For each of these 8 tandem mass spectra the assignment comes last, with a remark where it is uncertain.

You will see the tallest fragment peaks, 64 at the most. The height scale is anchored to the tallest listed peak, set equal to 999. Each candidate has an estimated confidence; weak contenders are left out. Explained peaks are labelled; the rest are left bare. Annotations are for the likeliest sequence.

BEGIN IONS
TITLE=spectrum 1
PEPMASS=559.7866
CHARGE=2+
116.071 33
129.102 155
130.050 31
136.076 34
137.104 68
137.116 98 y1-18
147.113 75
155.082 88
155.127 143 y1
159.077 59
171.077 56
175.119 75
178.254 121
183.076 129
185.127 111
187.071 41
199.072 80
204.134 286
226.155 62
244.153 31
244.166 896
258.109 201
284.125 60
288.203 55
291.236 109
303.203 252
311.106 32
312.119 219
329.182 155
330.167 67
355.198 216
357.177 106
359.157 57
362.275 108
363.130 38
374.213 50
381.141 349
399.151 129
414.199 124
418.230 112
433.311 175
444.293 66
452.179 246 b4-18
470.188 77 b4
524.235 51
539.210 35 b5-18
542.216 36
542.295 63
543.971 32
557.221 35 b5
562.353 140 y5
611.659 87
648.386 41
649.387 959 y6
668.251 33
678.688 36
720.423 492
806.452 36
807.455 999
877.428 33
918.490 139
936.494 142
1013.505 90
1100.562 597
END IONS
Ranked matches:
1. NPEESK[+8.0142]SPSK[+8.0142] [doubtful]

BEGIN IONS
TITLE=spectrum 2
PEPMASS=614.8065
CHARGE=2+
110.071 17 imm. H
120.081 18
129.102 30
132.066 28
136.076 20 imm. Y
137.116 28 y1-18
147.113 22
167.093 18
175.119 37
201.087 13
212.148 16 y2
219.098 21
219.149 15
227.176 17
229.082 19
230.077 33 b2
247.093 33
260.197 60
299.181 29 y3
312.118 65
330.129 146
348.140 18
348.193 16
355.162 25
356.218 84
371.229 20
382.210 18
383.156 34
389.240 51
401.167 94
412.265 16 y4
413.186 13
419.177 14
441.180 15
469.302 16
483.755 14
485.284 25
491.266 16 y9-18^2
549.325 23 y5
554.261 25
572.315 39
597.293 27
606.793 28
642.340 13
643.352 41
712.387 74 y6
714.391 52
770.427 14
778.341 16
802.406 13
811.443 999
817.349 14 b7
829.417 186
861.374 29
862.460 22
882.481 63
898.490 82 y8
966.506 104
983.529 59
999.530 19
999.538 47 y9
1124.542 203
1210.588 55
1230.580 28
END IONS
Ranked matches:
1. DNTSVYHISGK[+8.0142] [fairly confident]

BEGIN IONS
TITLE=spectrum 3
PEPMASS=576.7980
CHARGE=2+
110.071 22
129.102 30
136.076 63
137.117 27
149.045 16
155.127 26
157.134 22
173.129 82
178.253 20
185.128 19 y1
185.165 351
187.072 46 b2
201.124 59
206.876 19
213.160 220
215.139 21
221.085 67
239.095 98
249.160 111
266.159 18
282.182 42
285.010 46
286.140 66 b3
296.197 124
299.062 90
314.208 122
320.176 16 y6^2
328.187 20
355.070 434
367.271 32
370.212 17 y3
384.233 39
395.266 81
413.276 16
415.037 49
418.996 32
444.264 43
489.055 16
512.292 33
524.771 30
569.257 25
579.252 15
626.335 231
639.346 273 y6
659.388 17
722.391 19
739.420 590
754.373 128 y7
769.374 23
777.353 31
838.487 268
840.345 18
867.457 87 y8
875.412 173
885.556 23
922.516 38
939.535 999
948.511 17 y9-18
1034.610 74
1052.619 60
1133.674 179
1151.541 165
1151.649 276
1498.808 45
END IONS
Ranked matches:
1. GEVLDPTAANR[+10.0083] [leaning]

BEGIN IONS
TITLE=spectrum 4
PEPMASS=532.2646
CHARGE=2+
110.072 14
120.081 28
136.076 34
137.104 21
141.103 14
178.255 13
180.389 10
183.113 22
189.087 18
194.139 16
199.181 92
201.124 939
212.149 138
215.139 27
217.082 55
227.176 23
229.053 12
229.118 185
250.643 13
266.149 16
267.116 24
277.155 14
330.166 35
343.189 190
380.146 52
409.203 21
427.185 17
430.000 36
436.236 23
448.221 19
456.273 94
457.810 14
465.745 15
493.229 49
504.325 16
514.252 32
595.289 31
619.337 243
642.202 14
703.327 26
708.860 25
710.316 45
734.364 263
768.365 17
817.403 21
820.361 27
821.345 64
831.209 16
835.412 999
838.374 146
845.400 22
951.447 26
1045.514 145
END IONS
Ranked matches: none found

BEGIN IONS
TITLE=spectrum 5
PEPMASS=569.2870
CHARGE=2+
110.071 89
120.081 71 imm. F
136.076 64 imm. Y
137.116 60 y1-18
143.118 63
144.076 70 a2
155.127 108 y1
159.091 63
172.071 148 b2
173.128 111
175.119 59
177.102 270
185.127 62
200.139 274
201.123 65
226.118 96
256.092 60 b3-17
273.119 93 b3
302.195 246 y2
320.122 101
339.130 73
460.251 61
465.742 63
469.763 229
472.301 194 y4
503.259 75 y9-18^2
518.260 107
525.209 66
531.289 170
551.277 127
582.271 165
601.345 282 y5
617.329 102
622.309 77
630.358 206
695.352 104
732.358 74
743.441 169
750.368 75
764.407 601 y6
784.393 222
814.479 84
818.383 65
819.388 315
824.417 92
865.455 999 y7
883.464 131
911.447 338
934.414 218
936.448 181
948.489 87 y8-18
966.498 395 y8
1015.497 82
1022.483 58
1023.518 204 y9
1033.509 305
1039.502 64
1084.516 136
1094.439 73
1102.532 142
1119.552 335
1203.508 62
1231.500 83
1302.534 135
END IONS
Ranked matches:
1. NGTTYEGIFK[+8.0142] [confident]

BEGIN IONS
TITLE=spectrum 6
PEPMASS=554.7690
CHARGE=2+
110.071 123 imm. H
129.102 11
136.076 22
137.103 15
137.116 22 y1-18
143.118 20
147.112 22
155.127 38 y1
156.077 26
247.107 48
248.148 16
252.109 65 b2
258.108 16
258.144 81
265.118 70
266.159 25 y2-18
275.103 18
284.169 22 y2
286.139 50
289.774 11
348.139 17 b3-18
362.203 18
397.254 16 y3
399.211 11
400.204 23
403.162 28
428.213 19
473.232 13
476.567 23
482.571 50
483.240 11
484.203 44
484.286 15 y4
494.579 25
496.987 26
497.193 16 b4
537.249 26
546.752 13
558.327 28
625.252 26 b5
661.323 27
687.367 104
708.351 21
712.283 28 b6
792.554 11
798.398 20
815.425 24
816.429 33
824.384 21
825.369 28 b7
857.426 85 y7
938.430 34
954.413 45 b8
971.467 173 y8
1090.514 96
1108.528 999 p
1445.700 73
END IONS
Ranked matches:
1. HNNMQSLEK[+8.0142] [confident]

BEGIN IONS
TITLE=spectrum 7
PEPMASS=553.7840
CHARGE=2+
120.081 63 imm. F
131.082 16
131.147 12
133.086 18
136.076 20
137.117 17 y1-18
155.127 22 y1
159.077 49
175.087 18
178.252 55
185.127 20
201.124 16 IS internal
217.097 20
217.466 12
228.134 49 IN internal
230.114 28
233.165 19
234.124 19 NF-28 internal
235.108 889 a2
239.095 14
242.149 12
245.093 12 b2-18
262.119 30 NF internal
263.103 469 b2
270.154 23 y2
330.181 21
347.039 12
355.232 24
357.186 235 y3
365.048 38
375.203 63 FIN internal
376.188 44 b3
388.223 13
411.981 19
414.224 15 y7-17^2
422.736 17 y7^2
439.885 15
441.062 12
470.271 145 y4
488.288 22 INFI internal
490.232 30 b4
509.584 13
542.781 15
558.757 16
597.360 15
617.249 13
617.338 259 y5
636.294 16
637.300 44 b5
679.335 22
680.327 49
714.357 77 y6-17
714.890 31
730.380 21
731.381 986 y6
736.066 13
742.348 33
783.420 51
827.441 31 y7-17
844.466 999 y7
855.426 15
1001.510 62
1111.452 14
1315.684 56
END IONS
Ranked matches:
1. DFINFISDK[+8.0142] [confident]

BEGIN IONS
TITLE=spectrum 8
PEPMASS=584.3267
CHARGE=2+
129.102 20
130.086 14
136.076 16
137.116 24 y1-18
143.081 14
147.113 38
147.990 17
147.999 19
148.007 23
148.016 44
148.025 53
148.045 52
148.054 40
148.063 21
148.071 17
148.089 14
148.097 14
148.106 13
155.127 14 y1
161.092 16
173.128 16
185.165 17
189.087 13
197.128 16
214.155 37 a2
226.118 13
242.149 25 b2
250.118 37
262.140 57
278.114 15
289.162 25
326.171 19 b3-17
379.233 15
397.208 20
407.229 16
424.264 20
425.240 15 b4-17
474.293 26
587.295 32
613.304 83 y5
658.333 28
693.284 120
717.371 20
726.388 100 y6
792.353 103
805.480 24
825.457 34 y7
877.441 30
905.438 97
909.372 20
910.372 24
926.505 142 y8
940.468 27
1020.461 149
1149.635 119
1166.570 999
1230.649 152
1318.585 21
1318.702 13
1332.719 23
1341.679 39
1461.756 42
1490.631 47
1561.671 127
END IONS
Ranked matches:
1. QLTVLSDQQK[+8.0142] [fairly confident]

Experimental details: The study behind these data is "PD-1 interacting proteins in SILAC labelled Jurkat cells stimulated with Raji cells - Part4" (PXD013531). This one is from Homo sapiens. The study identifies proteins that interact with PD-1 in Jurkat T cells expressing Twin-Strep-tagged PD-1 after contact with SILAC heavy-labelled Raji B cells, expressing or lacking PD-L1, that present the superantigen SEE. Cells were analysed before stimulation and after 2 min of stimulation, in three independent replicates. The digestion used trypsin. Acquisition was done on Orbitrap Fusion Lumos. Fragment m/z values are singly charged equivalents where a charge could be assigned, and as recorded otherwise.